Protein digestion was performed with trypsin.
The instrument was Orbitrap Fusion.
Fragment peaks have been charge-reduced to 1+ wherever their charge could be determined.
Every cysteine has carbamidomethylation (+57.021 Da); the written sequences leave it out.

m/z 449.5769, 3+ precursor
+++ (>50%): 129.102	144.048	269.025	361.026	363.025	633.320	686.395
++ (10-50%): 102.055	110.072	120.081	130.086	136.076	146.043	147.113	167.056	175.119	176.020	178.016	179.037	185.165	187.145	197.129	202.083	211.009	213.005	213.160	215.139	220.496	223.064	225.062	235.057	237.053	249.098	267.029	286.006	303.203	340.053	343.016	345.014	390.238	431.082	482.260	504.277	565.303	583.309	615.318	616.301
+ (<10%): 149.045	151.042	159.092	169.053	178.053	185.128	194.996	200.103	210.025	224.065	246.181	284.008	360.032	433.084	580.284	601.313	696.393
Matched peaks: a1 102.055, y1-H2O 129.102, y1-NH3 130.086, y1 147.113, a2 215.139, y2 246.181, y3 303.203, y4 390.238, b4-H2O 482.260, y5 504.277, b5-H2O 583.309, b5 601.313, y6-H2O 615.318, y6-NH3 616.301, y6 633.320, b6-H2O 696.393
Top hit: ELKETLENSGVK, probability 99%
Elemental formula: C57H99N15O22
Calculated mass: 1345.7089 Da
Precursor error: -0.0 ppm
Share of listed intensity explained: 29%
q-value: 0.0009
Residues whose order the peaks leave open: E1-T5